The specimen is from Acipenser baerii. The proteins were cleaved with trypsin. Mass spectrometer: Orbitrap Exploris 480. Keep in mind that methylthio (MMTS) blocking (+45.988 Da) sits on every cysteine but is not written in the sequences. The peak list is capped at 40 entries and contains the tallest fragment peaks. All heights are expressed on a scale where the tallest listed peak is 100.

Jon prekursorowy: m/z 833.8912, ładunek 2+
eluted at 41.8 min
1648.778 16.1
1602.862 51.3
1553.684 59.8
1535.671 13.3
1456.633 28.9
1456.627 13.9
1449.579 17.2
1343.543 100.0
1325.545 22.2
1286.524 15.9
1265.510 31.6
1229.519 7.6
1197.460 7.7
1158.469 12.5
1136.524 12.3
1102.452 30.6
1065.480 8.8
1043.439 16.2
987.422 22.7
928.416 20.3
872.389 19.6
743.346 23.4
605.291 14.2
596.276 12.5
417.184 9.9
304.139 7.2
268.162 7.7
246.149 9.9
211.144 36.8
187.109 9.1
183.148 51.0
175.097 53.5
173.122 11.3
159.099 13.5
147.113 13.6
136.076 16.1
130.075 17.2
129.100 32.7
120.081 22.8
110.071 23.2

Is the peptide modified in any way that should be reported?
No, nothing to report.

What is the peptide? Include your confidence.
LPIGGADDGEHSQNEK (99%)

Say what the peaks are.
immonium H at 110.071, y1 at 147.113, a2 at 183.148, b2 at 211.144, y5 at 605.291, y8 at 928.416, y9 at 1043.439, y10 at 1158.469, y12 at 1286.524, y13-H2O at 1325.545, y13 at 1343.543, y14 at 1456.627, y15-H2O at 1535.671, y15 at 1553.684

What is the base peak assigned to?
Ion y13 is the peak at m/z 1343.543: the last 13 residues (GGADDGEHSQNEK), charge 1+.

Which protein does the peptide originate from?
Cytosolic non-specific dipeptidase (EOD39_16164, A0A444V6J6, Acipenser ruthenus), residues 668 to 683; it is shared, with other genes numbering 2.

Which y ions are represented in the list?
y1, y5, y8, y9, y10, y12, y13, y14 and y15.